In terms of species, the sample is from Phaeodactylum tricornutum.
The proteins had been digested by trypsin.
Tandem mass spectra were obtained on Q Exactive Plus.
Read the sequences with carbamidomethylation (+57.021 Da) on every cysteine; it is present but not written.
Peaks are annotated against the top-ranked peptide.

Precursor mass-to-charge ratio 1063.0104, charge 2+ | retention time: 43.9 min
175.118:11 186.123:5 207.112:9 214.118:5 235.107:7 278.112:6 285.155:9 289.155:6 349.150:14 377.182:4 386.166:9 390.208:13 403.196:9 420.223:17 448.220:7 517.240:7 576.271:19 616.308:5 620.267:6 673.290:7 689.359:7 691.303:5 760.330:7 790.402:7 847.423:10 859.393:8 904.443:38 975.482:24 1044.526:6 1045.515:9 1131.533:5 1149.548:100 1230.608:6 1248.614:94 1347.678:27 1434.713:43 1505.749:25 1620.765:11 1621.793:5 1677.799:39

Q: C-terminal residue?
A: Arginine, i.e. R.

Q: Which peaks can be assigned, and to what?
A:
175.118 → y1
207.112 → a2
214.118 → int(GGV)
235.107 → b2
278.112 → int(YGG)
349.150 → b4
377.182 → int(YGGV)
390.208 → y3
420.223 → a5
448.220 → b5
576.271 → y5
620.267 → b7
673.290 → b8-H2O
689.359 → y6
691.303 → b8
760.330 → b9-H2O
790.402 → y7
847.423 → y8
859.393 → b10-H2O
904.443 → y9
975.482 → y10
1131.533 → y12-H2O
1149.548 → y12
1230.608 → y13-H2O
1248.614 → y13
1347.678 → y14
1434.713 → y15
1505.749 → y16
1620.765 → y17
1677.799 → y18

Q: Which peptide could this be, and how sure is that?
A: AYGGVGDASVVSSAGGTLGENTR [0.99]

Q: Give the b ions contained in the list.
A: b2, b4, b5, b7 and b8.

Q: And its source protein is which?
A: PDZ domain-containing protein (PHATRDRAFT_47657, B7G4F8), residues 440 to 462.